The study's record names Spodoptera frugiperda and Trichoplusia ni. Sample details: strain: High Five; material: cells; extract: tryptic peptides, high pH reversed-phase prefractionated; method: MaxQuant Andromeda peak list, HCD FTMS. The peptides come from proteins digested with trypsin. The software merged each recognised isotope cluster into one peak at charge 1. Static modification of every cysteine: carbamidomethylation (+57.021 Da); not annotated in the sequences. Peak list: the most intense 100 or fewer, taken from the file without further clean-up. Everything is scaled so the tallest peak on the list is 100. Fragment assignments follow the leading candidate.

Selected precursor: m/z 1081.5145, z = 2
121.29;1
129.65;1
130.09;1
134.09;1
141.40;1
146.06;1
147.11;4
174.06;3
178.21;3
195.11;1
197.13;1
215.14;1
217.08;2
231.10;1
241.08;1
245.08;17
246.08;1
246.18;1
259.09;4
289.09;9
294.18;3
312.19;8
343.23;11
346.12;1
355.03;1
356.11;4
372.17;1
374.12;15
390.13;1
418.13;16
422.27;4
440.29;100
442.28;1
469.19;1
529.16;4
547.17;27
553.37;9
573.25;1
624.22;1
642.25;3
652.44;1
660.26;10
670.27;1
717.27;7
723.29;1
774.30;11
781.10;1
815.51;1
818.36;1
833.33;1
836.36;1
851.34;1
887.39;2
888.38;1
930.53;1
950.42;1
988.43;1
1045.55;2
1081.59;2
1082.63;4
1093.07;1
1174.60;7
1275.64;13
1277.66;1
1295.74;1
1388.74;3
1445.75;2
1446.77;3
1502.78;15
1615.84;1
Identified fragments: [(440.29, "y4"), (547.17, "b4"), (245.08, "DE internal"), (418.13, "b3"), (374.12, "DEE internal"), (1502.78, "y14"), (1275.64, "y11"), (774.30, "b7"), (343.23, "y3"), (660.26, "b5"), (289.09, "b2"), (553.37, "y5"), (1174.60, "y10"), (717.27, "b6"), (259.09, "EE internal"), (422.27, "y4-H2O"), (356.11, "DEE-H2O internal"), (147.11, "y1"), (529.16, "b4-H2O"), (174.06, "b1"), (1388.74, "y12"), (294.18, "PPV internal"), (642.25, "b5-H2O"), (1446.77, "y13 isotope"), (887.39, "b8"), (217.08, "DE-CO internal"), (1445.75, "y13"), (1045.55, "y9"), (390.13, "a3"), (815.51, "y7"), (988.43, "b9"), (215.14, "LT internal"), (652.44, "y6"), (246.08, "DE internal isotope"), (231.10, "TE internal"), (241.08, "EE-H2O internal"), (197.13, "PV internal"), (930.53, "y8"), (246.18, "y2"), (146.06, "a1"), (130.09, "y1-NH3"), (195.11, "PP internal")]
Call: (ac)-MDEELGGLTEDDYVLPPVK 99%
Modified residues: acetylation on the N-terminus
Molecular formula: C95H148N20O35S
Error: +0.4 ppm
Bonds covered: 18 of 18
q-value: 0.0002
Protein match: Protein archease-like (LOC113492889, A0A7E5VDS6)
Organism: Trichoplusia ni
Precursor neutral mass: 2161.014 Da
Residues whose order the peaks leave open: none